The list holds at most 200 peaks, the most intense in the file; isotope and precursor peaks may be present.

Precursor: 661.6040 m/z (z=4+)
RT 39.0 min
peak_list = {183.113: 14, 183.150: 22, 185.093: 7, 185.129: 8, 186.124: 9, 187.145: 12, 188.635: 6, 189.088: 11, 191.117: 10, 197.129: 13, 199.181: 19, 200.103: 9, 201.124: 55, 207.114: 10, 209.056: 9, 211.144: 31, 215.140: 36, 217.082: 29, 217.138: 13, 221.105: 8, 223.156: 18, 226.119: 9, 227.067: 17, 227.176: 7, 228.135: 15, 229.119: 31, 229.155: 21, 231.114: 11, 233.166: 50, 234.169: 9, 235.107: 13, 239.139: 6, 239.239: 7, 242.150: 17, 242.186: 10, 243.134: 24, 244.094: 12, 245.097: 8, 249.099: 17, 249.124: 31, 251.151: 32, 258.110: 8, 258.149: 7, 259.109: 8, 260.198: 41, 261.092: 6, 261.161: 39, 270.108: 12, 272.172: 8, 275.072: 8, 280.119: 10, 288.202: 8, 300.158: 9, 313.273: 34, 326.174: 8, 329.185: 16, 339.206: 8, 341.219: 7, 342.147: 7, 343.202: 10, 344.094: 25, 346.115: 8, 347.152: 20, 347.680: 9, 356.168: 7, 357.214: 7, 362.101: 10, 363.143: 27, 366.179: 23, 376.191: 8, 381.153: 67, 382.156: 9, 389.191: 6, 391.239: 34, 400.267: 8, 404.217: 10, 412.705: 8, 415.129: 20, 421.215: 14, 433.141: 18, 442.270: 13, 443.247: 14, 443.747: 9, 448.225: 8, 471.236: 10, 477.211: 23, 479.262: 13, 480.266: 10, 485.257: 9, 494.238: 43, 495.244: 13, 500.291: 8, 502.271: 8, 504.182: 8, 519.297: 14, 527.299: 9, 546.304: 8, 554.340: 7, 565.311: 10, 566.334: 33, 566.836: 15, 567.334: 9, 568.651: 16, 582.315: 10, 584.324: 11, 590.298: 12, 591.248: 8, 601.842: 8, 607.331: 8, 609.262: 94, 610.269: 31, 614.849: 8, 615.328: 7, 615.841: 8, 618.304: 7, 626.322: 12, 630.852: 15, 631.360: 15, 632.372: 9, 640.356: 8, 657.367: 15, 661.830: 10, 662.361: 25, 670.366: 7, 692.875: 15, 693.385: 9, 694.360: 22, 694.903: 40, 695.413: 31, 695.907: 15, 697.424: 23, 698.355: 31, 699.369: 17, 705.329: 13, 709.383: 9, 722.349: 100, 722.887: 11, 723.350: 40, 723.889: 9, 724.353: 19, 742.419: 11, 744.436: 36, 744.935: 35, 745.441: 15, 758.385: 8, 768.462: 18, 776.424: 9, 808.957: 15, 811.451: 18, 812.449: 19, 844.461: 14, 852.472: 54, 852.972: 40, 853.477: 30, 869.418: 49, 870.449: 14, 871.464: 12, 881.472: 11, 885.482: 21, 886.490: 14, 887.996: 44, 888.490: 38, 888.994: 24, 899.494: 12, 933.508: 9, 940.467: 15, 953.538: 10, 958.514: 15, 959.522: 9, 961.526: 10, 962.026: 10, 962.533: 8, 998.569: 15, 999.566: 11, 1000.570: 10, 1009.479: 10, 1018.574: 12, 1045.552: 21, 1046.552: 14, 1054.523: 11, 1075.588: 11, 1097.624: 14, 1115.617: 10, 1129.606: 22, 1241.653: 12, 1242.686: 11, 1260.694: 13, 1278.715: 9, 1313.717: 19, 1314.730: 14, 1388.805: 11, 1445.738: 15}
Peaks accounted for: 260.20: y2; 391.24: y3; 519.30: y4; 1018.57: y8; 566.33: y9++; 1260.69: y10; 630.85: y10++; 1388.81: y11; 694.90: y11++; 744.44: y12++; 808.96: y13++; 852.47: y14++; 568.65: y14+++; 888.00: y15++; 961.53: y16++; 1075.59: y18++; 244.09: b2; 381.15: b3; 494.24: b4; 609.26: b5; 722.35: b6; 869.42: b7; 242.19: y2-H2O; 502.27: y4-NH3; 844.46: y7-H2O; 1242.69: y10-H2O; 227.07: b2-NH3; 363.14: b3-H2O; 477.21: b4-NH3; 591.25: b5-H2O; 705.33: b6-NH3; 1009.48: b9-H2O; 187.15: int. TL-CO; 189.09: int. SE-CO; 197.13: int. TL-H2O; 201.12: int. LD-CO; 215.14: int. TL; 217.08: int. SE; 223.16: int. HL-CO; 229.12: int. LD; 233.17: int. LF-CO; 242.15: int. LQ; 243.13: int. EL; 251.15: int. HL; 261.16: int. LF; 339.21: int. EVK-H2O; 357.21: int. EVK; 366.18: int. HLD; 376.19: int. DLF; 479.26: int. HLDL; 234.17: int. LF-CO isotope; 382.16: b3 isotope; 495.24: b4 isotope; 566.84: y9++ isotope; 567.33: y9++ 2nd isotope; 610.27: b5 isotope; 723.35: b6 isotope; 724.35: b6 2nd isotope; 744.94: y12++ isotope; 745.44: y12++ 2nd isotope; 852.97: y14++ isotope; 853.48: y14++ 2nd isotope; 962.03: y16++ isotope; 962.53: y16++ 2nd isotope
Top candidate: DQHLDLFASEVKELRETLQMLK (prob. 99%)
Molecular formula: C116H191N31O37S
Error: +5.0 ppm
Bond coverage: 16 of 21
Protein: Lipoprotein (NITMOv2_4118, A0A0K2GHS3)
Protein's organism: Nitrospira moscoviensis
Precursor neutral mass: 2642.387 Da

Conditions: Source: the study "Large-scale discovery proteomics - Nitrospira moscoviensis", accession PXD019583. The sample material stems from Nitrospira moscoviensis. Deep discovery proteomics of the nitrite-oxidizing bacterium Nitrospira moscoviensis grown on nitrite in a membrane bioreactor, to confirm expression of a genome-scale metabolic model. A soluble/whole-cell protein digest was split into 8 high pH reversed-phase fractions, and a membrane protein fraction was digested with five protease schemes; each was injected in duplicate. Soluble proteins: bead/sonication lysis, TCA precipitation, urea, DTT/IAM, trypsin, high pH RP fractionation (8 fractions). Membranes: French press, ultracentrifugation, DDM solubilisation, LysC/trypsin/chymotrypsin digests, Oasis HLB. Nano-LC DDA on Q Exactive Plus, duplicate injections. Conditions of this sample: strain: M-1; genome: NZ_CP011801.1; material: cells; medium: NOB mineral salts medium with nitrite; setting: membrane bioreactor, steady state; extract: membrane protein fraction (DDM solubilised). Protein digestion was performed with trypsin.